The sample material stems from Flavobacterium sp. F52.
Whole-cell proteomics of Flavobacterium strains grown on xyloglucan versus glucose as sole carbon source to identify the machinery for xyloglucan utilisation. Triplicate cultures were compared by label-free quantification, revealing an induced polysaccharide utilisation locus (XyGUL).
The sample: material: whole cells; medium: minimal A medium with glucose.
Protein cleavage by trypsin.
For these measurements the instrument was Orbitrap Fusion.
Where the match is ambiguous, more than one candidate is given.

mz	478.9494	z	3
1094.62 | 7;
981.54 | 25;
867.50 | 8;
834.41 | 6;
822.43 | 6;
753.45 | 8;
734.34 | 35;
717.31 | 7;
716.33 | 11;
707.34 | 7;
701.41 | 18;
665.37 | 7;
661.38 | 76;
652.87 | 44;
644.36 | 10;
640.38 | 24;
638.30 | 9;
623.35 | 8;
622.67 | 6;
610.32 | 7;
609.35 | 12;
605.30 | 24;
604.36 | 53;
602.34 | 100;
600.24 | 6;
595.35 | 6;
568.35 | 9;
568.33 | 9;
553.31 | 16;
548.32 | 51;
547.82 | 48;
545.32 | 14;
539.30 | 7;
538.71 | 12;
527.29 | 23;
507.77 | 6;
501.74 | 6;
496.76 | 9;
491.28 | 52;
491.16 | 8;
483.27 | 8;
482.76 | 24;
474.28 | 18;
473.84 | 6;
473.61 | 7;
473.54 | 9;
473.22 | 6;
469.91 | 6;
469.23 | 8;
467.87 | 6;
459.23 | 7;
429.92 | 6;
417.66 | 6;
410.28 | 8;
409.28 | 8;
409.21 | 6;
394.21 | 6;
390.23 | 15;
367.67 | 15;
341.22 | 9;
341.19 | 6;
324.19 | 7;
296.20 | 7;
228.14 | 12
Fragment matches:
ion	m/z
y3	390.23
y4	527.29
y5	640.38
y6	753.45
y7	867.50
y8	981.54
y8(2+)	491.28
y9	1094.62
y9(2+)	547.82
y10(2+)	604.36
y11(2+)	661.38
b2	228.14
b3	341.22
b5	568.35
y5-17	623.35
y8-17(2+)	482.76
y9-17(2+)	539.30
y10-18(2+)	595.35
y11-17(2+)	652.87
b3-17	324.19
b6-17	665.37
Shortlist:
#1 LNLLNNILHDKK (prob. 0.99)
Mods: none | Formula: C64H111N19O18 | Precursor mass error: -6.3 ppm | Intensity explained: 47% | Bond coverage: 9 of 11 | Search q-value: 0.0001
Likely interfering peptide: QHPIEEVGAWLR, charge 3, m/z 478.92; its peaks: y3 474.28, y4 545.32, y5 602.34, b5 605.30, y6 701.41, b6 734.34